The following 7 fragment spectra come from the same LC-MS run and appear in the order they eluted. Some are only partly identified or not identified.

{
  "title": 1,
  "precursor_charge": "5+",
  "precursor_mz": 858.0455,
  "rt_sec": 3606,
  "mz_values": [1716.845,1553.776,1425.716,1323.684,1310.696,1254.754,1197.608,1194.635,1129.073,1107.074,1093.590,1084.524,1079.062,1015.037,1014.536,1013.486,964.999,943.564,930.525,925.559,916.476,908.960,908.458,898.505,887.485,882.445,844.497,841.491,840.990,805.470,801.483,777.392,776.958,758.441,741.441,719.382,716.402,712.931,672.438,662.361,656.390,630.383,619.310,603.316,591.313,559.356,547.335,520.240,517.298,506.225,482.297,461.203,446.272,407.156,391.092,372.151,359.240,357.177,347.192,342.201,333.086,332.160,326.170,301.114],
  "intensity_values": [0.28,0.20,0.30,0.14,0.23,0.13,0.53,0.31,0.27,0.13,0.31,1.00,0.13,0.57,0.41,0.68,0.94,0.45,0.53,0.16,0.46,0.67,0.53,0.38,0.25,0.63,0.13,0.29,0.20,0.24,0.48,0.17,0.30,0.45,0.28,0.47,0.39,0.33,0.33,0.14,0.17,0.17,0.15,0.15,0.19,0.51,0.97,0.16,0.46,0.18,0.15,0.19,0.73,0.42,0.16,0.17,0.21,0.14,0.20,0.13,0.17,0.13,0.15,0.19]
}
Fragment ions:
547.335,y4
662.361,y5 +D
719.382,y6 +G
882.445,y7 +Y
1013.486,y8 +M
1084.524,y9 +A
1197.608,y10 +L
1310.696,y11 +L
1425.716,y12 +D
1553.776,y13 +Q
777.392,y13²⁺
1716.845,y14 +Y
908.458,y15²⁺ +V
964.999,y16²⁺ +L
1014.536,y17²⁺ +V
1107.074,y19²⁺ +GQ
603.316,b5
716.402,b6 +L
844.497,b7 +K
943.564,b8 +V
1254.754,b11 +PTI
656.390,b12²⁺ +G
712.931,b13²⁺ +I
741.441,b14²⁺ +G
776.958,b15²⁺ +A
805.470,b16²⁺ +G
840.990,b17²⁺ +A
898.505,b18²⁺ +D
925.559,b8-H2O
301.114,int(DGQ)
333.086,int(C(+57.02)DG)
342.201,int(DLL)
357.177,int(QDL)
391.092,int(DC(+57.02)D)
407.156,int(YQD)
482.297,int(PTIGI)
506.225,int(VYQD)
520.240,int(YQDL)
841.491,b17²⁺ 13C
908.960,y15²⁺ 13C
1015.037,y17²⁺ 13C
Rank 1: KITEMLKVPTIGIGAGADC(+57.02)DGQVLVYQDLLAMYGDFRPK isolated at M+3 (prob. 90%); else KITEMLKVPTIGIGAGADC(+57.02)DGQ(+0.98)VLVYQDLLAMYGDFRPK isolated at M+2 (prob. 10%)

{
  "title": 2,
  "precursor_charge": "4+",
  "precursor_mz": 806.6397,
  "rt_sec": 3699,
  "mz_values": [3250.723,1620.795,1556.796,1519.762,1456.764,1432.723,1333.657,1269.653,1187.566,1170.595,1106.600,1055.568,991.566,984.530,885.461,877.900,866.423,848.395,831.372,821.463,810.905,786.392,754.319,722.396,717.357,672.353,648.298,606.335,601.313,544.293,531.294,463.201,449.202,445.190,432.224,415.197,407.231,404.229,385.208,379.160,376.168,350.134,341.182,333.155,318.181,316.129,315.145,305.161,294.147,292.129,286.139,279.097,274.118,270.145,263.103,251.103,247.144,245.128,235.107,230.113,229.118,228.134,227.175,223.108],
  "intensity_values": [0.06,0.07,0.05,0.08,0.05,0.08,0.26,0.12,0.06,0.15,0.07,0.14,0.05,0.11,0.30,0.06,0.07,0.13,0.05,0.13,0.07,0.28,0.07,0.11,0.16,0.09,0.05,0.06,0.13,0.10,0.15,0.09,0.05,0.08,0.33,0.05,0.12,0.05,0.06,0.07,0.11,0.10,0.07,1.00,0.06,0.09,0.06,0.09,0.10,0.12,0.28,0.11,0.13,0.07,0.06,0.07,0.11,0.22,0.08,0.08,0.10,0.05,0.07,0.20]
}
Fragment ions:
294.147,y2 +M(+15.99)K
407.231,y3 +L
544.293,y4 +H
601.313,y5 +G
672.353,y6 +A
786.392,y7 +N
885.461,y8 +V
984.530,y9 +V
1055.568,y10 +A
1170.595,y11 +D
1333.657,y12 +Y
1432.723,y13 +V
1519.762,y14 +S
1620.795,y15 +T
810.905,y15²⁺
1187.566,y21²⁺
333.155,b3 +NAF
432.224,b4 +V
531.294,b5 +V
717.357,b7 +AD
848.395,b8 +M
722.396,y7-CH4SO
821.463,y8-CH4SO
991.566,y10-CH4SO
1106.600,y11-CH4SO
1269.653,y12-CH4SO
866.423,y16-NH3²⁺
315.145,b3-H2O
316.129,b3-NH3
415.197,b4-NH3
831.372,b8-NH3
305.161,a3
404.229,a4
223.108,int(SY-CO)
230.113,int(QT)
245.128,int(PF)
247.144,int(FV)
251.103,int(SY)
279.097,int(YD)
286.139,int(VAD)
292.129,int(YQ)
318.181,int(AFV)
350.134,int(YDA)
376.168,int(MPF)
379.160,int(SYQ)
385.208,int(VVAD)
449.202,int(VYDA)
463.201,int(PFMS)
754.319,int(PFMSYQ)
Rank 1: NAFVVADMPFMSYQTSVYDAVVNAGHLM(+15.99)K isolated at M+2 (prob. 99%)

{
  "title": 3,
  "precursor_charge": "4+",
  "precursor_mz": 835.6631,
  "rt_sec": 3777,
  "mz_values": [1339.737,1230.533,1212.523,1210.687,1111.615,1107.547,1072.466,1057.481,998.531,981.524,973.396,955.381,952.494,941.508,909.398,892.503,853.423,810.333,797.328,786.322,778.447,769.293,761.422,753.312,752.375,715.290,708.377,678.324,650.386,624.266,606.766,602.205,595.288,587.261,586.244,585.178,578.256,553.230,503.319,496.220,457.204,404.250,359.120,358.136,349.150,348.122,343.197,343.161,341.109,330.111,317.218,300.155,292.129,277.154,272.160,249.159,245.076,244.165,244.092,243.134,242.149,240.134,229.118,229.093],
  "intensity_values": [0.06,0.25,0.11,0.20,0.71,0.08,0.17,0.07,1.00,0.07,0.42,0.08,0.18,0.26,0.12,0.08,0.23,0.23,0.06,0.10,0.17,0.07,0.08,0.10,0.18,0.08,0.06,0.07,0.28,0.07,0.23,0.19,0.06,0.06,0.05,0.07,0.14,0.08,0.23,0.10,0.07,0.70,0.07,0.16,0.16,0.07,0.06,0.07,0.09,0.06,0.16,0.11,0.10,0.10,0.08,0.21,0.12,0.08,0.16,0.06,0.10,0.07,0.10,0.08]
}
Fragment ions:
317.218,y3 +LGK
404.250,y4 +S
503.319,y5 +V
650.386,y6 +F
778.447,y7 +Q
941.508,y8 +Y
998.531,y9 +G
1111.615,y10 +I
1210.687,y11 +V
277.154,b2 +YL
553.230,b4 +EM(+15.99)
624.266,b5 +A
753.312,b6 +E
810.333,b7 +G
973.396,b8 +Y
1072.466,b9 +V
1230.533,b11 +TG
761.422,y7-NH3
909.398,b8-CH4SO
955.381,b8-H2O
1212.523,b11-H2O
249.159,a2
229.093,int(NN)
229.118,int(LD)
242.149,int(GIA)
243.134,int(LE)
244.092,int(EN)
245.076,int(DE)
272.160,int(TGI)
292.129,int(YQ)
300.155,int(ALD)
330.111,int(EM(+15.99)A-H2O)
341.109,int(DEN-H2O)
343.161,int(NEV)
343.197,int(TGIA)
348.122,int(EM(+15.99)A)
349.150,int(GYQ)
358.136,int(ENN)
359.120,int(DEN)
457.204,int(NNEV)
496.220,int(GYQF)
Rank 1: YLEM(+15.99)AEGYVTGIALDENNEVIGYQFVSLGK isolated at M+1 (prob. 90%)

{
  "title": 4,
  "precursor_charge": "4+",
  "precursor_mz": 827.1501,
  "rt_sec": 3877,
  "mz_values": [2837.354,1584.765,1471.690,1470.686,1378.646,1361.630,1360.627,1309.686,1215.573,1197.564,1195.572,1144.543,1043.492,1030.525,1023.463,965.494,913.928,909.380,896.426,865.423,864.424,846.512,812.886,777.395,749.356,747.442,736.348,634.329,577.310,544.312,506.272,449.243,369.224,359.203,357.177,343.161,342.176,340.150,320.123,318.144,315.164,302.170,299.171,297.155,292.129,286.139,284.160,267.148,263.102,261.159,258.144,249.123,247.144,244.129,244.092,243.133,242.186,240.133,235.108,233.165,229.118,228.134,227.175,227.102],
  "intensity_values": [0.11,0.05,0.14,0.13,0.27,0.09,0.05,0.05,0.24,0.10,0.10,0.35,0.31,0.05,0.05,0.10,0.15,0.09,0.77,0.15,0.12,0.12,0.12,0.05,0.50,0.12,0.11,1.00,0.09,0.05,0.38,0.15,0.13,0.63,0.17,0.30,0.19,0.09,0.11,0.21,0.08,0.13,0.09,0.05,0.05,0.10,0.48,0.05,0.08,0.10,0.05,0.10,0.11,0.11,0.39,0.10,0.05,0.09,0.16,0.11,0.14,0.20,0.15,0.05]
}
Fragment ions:
359.203,y3 +PSR
506.272,y4 +F
577.310,y5 +A
634.329,y6 +G
749.356,y7 +D
896.426,y8 +F
1043.492,y9 +F
1144.543,y10 +T
1215.573,y11 +A
1378.646,y12 +Y
302.170,b3 +TTV
449.243,b4 +F
1195.572,b10
1470.686,b13 +FGA
913.928,b16²⁺ +INE
342.176,y3-NH3
1197.564,y11-H2O
1360.627,y12-H2O
1361.630,y12-NH3
2837.354,y25-H2O
284.160,b3-H2O
544.312,b5-H2O
228.134,int(IN)
229.118,int(EV)
233.165,int(FI-CO)
235.108,int(YA)
240.133,int(KE-H2O)
242.186,int(IK)
244.092,int(NE)
247.144,int(VF)
249.123,int(TF)
258.144,int(KE)
261.159,int(FI)
263.102,int(DF)
299.171,int(AIN)
320.123,int(DFG)
343.161,int(NEV)
357.177,int(INE)
1471.690,b13 13C
Rank 1: TTVFIKEM(+15.99)NDFGAINEVYATFFDGAFPSR isolated at M+2 (prob. 95%)

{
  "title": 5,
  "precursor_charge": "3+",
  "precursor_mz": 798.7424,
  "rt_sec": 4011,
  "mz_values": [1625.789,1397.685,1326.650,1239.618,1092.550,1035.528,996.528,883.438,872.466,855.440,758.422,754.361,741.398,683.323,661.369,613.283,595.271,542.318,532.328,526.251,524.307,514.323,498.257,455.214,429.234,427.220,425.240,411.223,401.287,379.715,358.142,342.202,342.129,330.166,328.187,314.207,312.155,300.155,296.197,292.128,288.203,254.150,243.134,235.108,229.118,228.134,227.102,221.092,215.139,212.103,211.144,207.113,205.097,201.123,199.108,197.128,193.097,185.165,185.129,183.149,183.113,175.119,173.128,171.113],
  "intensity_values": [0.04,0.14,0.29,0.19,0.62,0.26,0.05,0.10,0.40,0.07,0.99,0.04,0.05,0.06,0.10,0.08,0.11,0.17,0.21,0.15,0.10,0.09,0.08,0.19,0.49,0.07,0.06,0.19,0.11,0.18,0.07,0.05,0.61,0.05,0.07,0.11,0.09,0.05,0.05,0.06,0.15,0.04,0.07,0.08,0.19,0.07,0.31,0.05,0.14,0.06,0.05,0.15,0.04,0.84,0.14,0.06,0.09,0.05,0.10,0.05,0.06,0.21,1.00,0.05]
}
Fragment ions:
175.119,y1 +R
288.203,y2 +I
401.287,y3 +I
532.328,y4 +M
661.369,y5 +E
758.422,y6 +P
379.715,y6²⁺
872.466,y7 +N
1035.528,y8 +Y
1092.550,y9 +G
1239.618,y10 +F
1326.650,y11 +S
1397.685,y12 +A
1625.789,y14 +DL
201.123,b2 +TV
314.207,b3 +I
429.234,b4 +D
542.318,b5 +I
883.438,b8 +PED
996.528,b9 +L
741.398,y6-NH3
855.440,y7-NH3
183.113,b2-H2O
296.197,b3-H2O
411.223,b4-H2O
524.307,b5-H2O
173.128,a2
514.323,a5
183.149,int(IP-CO)
185.129,int(LA)
193.097,int(GY-CO)
199.108,int(PE-CO)
205.097,int(FG)
207.113,int(SF-CO)
211.144,int(IP)
212.103,int(NP)
221.092,int(GY)
227.102,int(PE)
229.118,int(ID)
235.108,int(SF)
292.128,int(SFG)
300.155,int(DLA)
328.187,int(VID)
342.129,int(PED)
342.202,int(IDI)
358.142,int(PEM)
455.214,int(DIPE)
526.251,int(PEDLA)
613.283,int(PEDLAS)
Rank 1: TVIDIPEDLASFGYNPEMIIR isolated at M+1 (prob. 99%)

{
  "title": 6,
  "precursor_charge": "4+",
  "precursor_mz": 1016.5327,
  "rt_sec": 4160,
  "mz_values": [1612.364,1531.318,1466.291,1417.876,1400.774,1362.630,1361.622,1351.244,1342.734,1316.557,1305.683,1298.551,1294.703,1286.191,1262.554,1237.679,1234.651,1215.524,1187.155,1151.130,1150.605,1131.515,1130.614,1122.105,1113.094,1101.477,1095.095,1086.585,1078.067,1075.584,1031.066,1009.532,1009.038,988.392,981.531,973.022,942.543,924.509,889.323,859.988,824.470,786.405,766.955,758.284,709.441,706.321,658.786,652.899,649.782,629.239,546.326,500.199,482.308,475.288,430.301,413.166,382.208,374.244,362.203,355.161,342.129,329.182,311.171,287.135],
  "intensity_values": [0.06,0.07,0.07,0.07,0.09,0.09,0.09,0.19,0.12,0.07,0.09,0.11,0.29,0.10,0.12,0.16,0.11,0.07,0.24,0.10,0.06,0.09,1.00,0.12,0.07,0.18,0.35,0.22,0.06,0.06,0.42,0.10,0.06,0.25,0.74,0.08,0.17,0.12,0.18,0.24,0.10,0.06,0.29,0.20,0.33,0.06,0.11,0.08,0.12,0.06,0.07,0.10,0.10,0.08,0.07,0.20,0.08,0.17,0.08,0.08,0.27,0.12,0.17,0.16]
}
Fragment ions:
482.308,y4
652.899,y11²⁺
1417.876,y12 +I
709.441,y12²⁺
766.955,y13²⁺ +D
824.470,y14²⁺ +D
859.988,y15²⁺ +A
924.509,y16²⁺ +E
981.531,y17²⁺ +N
1031.066,y18²⁺ +V
1095.095,y19²⁺ +Q
1130.614,y20²⁺ +A
1187.155,y21²⁺ +I
1237.679,y22²⁺ +T
1294.703,y23²⁺ +N
1351.244,y24²⁺ +L
1400.774,y25²⁺ +V
1466.291,y26²⁺ +M
1305.683,y35³⁺
374.244,b3 +FLL
786.405,b7
1131.515,b10 +SEE
1262.554,b11 +M
1361.622,b12 +V
973.022,y17-NH3²⁺
1086.585,y19-NH3²⁺
1122.105,y20-NH3²⁺
1286.191,y23-NH3²⁺
1342.734,y24-NH3²⁺
311.171,int(LNT-H2O)
329.182,int(LNT)
342.129,int(PED)
413.166,int(PEDA)
500.199,int(PEDAS)
629.239,int(PEDASE)
1362.630,b12 13C
Rank 1: FLLPEDASEEMVLNTIAQVNEADDIHGVLLFRPLPR isolated at M+1 (prob. 99%)

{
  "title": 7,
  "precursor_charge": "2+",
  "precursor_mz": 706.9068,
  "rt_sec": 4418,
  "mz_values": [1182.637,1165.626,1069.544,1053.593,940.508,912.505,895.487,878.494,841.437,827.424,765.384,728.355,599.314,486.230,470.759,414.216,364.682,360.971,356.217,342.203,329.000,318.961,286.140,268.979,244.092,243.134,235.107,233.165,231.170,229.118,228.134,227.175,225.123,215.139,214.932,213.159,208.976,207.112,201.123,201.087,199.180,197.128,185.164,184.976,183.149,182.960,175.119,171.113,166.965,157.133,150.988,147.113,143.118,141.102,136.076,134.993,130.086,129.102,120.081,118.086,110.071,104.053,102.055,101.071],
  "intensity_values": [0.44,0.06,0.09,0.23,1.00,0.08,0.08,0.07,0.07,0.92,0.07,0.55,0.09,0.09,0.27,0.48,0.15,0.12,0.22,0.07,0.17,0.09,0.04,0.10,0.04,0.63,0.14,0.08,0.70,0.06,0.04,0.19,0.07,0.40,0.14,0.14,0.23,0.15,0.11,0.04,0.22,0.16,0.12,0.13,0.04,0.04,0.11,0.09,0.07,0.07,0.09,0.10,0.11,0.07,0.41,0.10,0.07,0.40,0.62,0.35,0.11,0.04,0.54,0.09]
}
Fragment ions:
118.086,y1 +V
231.170,y2 +L
486.230,b5
599.314,b6 +L
728.355,b7 +E
364.682,b7²⁺
827.424,b8 +V
414.216,b8²⁺
940.508,b9 +L
470.759,b9²⁺
1053.593,b10 +L
1182.637,b11 +E
213.159,y2-H2O
342.203,y3-H2O
199.180,int(LL-CO)
201.123,int(EV-CO)
215.139,int(LE-CO)
225.123,int(LE-H2O)
227.175,int(LL)
229.118,int(EV)
243.134,int(LE)
356.217,int(LLE)
102.055,imm E
Rank 1: KGD(+57.02)GALEVLLELV (prob. 50%); else K(+57.02)GDGALEVLLELV (prob. 15%); else (+57.02)-KGDGALEVLLELV (prob. 5%)

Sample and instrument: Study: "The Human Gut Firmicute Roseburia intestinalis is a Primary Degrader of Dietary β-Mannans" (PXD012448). Taxonomy: Roseburia intestinalis L1-82. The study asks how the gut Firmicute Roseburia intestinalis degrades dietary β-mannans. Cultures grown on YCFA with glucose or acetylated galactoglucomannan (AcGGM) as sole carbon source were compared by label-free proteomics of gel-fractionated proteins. Conditions of this sample: strain: L1-82; genome: PRJNA30005; medium: YCFA with 0.5% glucose; time: mid-exponential phase. Proteolytic enzyme: trypsin. MS2 spectra: HCD, acquired on Q Exactive.